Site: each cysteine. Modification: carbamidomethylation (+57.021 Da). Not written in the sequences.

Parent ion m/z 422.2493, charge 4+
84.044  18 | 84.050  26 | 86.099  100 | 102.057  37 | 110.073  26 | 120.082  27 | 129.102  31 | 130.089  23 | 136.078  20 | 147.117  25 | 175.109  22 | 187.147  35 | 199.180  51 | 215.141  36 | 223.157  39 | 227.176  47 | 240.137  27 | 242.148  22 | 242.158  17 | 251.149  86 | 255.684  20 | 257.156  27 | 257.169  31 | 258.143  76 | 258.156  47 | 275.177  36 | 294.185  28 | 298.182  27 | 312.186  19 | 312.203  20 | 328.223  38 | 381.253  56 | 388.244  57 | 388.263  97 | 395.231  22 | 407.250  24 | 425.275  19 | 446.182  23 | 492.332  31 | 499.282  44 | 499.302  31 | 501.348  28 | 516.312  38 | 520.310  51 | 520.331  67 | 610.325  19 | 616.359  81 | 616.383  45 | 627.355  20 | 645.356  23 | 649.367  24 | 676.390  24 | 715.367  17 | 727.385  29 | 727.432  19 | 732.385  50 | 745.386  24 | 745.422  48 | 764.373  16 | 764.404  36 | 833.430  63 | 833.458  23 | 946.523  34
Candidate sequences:
1) LLTPITTLTSEQIQK (0.99)
PTMs: none | Molecular formula: C75H132N18O25 | Error: +4.1 ppm | Matched intensity: 31% | Bond coverage: 9 of 14 | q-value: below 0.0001 | Organism: Homo sapiens
Ion assignments:
- immonium L/I, 86.099
- y2-NH3, 258.143
- y7, 833.430
- a2, 199.180
- y6, 732.385
- b2, 227.176
- y4-NH3, 499.282
- y4, 516.312
- b3, 328.223
- y2, 275.177
- y8, 946.523
- y1-H2O, 129.102
- y5, 645.356
- y5-H2O, 627.355
- b4, 425.275
- immonium E-H2O, 84.044
- y6-NH3, 715.367

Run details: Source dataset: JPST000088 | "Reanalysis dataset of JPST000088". organism=Homo sapiens. The protease here was trypsin. Analysis was carried out on TripleTOF 5600.